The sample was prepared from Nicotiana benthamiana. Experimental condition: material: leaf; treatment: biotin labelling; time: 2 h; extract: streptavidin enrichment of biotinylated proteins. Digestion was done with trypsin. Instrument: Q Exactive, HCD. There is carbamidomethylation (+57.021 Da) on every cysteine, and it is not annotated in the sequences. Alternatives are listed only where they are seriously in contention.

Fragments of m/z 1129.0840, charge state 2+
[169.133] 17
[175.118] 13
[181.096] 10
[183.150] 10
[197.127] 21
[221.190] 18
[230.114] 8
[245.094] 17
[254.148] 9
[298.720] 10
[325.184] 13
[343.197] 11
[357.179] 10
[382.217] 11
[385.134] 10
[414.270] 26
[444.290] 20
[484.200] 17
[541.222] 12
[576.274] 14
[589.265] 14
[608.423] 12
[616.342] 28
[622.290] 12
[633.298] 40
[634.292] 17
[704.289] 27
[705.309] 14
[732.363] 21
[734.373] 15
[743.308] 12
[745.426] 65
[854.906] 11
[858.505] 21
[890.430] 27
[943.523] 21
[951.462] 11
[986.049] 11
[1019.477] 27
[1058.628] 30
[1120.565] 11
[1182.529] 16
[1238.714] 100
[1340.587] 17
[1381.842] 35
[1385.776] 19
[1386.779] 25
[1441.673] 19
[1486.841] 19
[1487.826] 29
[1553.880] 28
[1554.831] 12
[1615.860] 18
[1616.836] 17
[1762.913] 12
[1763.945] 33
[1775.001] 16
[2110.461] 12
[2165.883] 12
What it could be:
#1 DGDPVGYGDPLISILPSFPGIK (prob. 0.90)
Calculated mass: 2256.1678 Da; Precursor error: -6.4 ppm; Intensity explained: 26%; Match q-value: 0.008; Observed mass: 2256.153 Da
Matched peaks:
y(4) 414.270
y(7) 745.426
y(8) 858.505
y(10) 1058.628
y(13) 1381.842
y(15) 1553.880
b(4) 385.134
b(5) 484.200
b(6) 541.222
b(7) 704.289
b(8)-H2O 743.308
p-NH3^2 1120.565
PVG internal 254.148
Probably mixed in: M[+15.9949]PTFFETFPVVLVDGDGIVR/2 at m/z 1128.07, with y(1) 175.118, b(2) 245.094, y(4) 444.290, y(6) 616.342, y(9) 943.523, y(12) 1238.714, y(13) 1385.776, y(15) 1615.860